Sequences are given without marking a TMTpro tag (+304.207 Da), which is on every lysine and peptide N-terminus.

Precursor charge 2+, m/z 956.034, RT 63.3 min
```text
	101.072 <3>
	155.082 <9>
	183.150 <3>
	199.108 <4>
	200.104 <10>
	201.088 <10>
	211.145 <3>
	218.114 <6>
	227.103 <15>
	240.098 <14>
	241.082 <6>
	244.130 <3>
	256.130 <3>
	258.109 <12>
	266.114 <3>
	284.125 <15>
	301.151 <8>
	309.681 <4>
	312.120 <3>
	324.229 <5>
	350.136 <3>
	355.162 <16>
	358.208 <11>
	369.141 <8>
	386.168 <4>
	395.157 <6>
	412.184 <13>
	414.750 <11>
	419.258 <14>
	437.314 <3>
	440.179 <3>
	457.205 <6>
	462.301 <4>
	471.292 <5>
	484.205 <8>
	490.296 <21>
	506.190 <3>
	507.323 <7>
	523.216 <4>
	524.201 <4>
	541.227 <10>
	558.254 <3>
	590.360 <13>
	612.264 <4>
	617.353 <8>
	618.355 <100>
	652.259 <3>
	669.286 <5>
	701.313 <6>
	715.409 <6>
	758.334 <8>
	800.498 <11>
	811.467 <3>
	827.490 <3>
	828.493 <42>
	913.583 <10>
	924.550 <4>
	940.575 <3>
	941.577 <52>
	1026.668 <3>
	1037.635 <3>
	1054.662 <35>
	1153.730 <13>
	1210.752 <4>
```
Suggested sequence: NAQPLLLVGPEQEQA
Match probability: 99%
PTMs: only the fixed ones
Molecular formula: C78[13C]7H140N20[15N]2O27
Theoretical neutral mass: 1910.0434 Da
Bond coverage: 10 of 14
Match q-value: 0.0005
Protein: Tripartite motif-containing protein 72 (Trim72, Q1XH17)
Peak annotations:
```text
	101.072 <3> immonium Q
	155.082 <9> int(GP)
	183.150 <3> int(PL-CO)
	199.108 <4> int(PE-CO)
	200.104 <10> y2-H2O+
	201.088 <10> y2-NH3+
	211.145 <3> int(PL)
	218.114 <6> y2+
	227.103 <15> int(PE)
	240.098 <14> int(EQ-H2O)
	241.082 <6> n/a
	244.130 <3> n/a
	256.130 <3> n/a
	258.109 <12> int(EQ)
	266.114 <3> int(GPE-H2O)
	284.125 <15> int(GPE)
	301.151 <8> n/a
	309.681 <4> n/a
	312.120 <3> n/a
	324.229 <5> int(PLL)
	350.136 <3> n/a
	355.162 <16> int(PEQ)
	358.208 <11> n/a
	369.141 <8> n/a
	386.168 <4> int(QEQ)
	395.157 <6> n/a
	412.184 <13> int(GPEQ)
	414.750 <11> n/a
	419.258 <14> b1+
	437.314 <3> int(PLLL)
	440.179 <3> n/a
	457.205 <6> y4-H2O+
	462.301 <4> a2+
	471.292 <5> n/a
	484.205 <8> int(PEQE)
	490.296 <21> b2+
	506.190 <3> n/a
	507.323 <7> n/a
	523.216 <4> n/a
	524.201 <4> n/a
	541.227 <10> n/a
	558.254 <3> n/a
	590.360 <13> a3+
	612.264 <4> int(PEQEQ)
	617.353 <8> n/a
	618.355 <100> b3+
	652.259 <3> n/a
	669.286 <5> n/a
	701.313 <6> y6+
	715.409 <6> b4+
	758.334 <8> y7+
	800.498 <11> a5+
	811.467 <3> b5-NH3+
	827.490 <3> n/a
	828.493 <42> b5+
	913.583 <10> a6+
	924.550 <4> b6-NH3+
	940.575 <3> n/a
	941.577 <52> b6+
	1026.668 <3> a7+
	1037.635 <3> b7-NH3+
	1054.662 <35> b7+
	1153.730 <13> b8+
	1210.752 <4> b9+
```

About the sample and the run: Origin (species): Mus musculus. Experimental condition: material: heart tissue; fraction: 31. Enzyme: trypsin. Spectra from Q Exactive HF, fragmentation method HCD.